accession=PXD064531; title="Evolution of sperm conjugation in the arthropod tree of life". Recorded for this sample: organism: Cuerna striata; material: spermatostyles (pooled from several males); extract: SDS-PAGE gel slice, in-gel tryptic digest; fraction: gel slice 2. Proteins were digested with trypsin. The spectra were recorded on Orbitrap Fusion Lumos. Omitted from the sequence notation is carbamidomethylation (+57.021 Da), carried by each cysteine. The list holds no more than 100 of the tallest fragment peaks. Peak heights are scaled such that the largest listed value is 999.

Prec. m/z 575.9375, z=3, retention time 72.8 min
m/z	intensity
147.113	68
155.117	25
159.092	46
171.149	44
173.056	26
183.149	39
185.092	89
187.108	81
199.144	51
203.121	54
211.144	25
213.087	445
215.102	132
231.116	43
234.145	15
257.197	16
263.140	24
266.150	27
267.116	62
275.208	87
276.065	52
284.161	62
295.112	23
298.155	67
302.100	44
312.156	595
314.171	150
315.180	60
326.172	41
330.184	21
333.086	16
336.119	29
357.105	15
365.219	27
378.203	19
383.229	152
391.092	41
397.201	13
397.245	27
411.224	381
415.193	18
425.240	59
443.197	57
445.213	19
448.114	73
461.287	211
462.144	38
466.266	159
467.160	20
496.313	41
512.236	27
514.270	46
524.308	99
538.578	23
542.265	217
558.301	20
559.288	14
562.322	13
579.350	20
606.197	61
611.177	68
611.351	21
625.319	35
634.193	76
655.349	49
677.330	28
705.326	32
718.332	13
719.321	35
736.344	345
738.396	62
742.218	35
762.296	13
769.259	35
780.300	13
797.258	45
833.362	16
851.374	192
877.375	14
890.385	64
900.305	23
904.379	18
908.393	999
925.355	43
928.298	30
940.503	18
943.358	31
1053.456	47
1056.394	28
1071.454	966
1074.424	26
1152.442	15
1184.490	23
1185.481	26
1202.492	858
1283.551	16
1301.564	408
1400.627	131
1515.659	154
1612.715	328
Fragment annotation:
147.113,y1 +K
275.208,y2 +K
461.287,y3 +W
736.344,y5 +CD
851.374,y6 +D
908.393,y7 +G
1071.454,y8 +Y
1202.492,y9 +M
1301.564,y10 +V
1400.627,y11 +V
1515.659,y12 +D
1612.715,y13 +P
211.144,b2 +IP
326.172,b3 +D
425.240,b4 +V
524.308,b5 +V
655.349,b6 +M
257.197,y2-H2O
558.301,y4-H2O
559.288,y4-NH3
718.332,y5-H2O
719.321,y5-NH3
833.362,y6-H2O
890.385,y7-H2O
1053.456,y8-H2O
1184.490,y9-H2O
1185.481,y9-NH3
1283.551,y10-H2O
183.149,a2
397.245,a4
496.313,a5
171.149,internal-VV-CO
173.056,internal-GD
185.092,internal-PD-CO
187.108,internal-DV-CO
199.144,internal-VV
203.121,internal-VM-CO
213.087,internal-PD
215.102,internal-DV
231.116,internal-VM
267.116,internal-MY-CO
276.065,internal-DC
295.112,internal-MY
312.156,internal-PDV
314.171,internal-DVV
315.180,internal-WK
330.184,internal-VVM
333.086,internal-GDC
336.119,internal-YGD
391.092,internal-DCD
411.224,internal-PDVV
445.213,internal-DVVM
448.114,internal-GDCD
462.144,internal-CDW
467.160,internal-MYGD
542.265,internal-PDVVM
705.326,internal-PDVVMY
159.092,immonium W
Proposed peptides: {"IPDVVMYGDCDWKK": "high, 99%"}
Modifications: only the fixed ones
Elemental formula: C77H116N18O23S2
Precursor error: +0.3 ppm
Backbone bonds with an ion: 12 of 13
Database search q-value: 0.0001
Order taken from the database: C10-D11